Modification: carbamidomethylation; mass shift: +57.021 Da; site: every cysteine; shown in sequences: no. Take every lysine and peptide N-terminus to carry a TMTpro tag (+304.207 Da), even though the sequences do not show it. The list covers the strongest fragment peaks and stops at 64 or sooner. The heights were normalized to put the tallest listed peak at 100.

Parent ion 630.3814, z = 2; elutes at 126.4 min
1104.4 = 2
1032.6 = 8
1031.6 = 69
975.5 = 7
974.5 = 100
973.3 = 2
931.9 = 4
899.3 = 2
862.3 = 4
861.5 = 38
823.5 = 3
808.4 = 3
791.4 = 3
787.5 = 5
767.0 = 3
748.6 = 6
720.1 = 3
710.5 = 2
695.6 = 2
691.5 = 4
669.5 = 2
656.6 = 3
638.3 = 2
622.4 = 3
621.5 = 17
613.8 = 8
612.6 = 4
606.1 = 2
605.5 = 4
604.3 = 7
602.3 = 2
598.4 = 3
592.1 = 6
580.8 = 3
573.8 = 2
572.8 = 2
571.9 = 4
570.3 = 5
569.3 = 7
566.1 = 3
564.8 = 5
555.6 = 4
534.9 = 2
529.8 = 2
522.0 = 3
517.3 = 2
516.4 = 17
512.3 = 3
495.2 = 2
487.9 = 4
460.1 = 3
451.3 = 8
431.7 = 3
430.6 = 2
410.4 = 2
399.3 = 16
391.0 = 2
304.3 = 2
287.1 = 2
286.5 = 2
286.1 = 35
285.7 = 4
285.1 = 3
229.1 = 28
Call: DIASGLIGPL
Estimated confidence: 0.95
PTMs: only the fixed ones
Elemental formula: C51[13C]7H99N11[15N]2O17
Intensity explained: 72%
Cleavages seen: 6 of 9
Observed mass: 1258.748 Da
Peptide ends: one end was not made by the enzyme
Order taken from the database: D1-A3, P9-L10
Matched peaks:
mz,ion
229.1,y2
286.1,y3
399.3,y4
512.3,y5
516.4,b2-NH3
517.3,b2-NH3 isotope
569.3,y6
604.3,b3
605.5,b3 isotope
621.5,precursor-H2O^2+
638.3,y7-H2O
691.5,b4
861.5,b6
862.3,b6 isotope
974.5,b7
975.5,b7 isotope
1031.6,b8
1032.6,b8 isotope

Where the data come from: The sample is from Mus musculus. Conditions of this sample: material: retina; mixed conditions: nine mouse strains at 4, 12 and 18 months, both sexes, plus pooled carrier channel. The protein sample was treated with trypsin for digestion. Spectra were recorded on Orbitrap Eclipse using CID fragmentation. Fragment masses are of low resolution, good to about 0.5 m/z.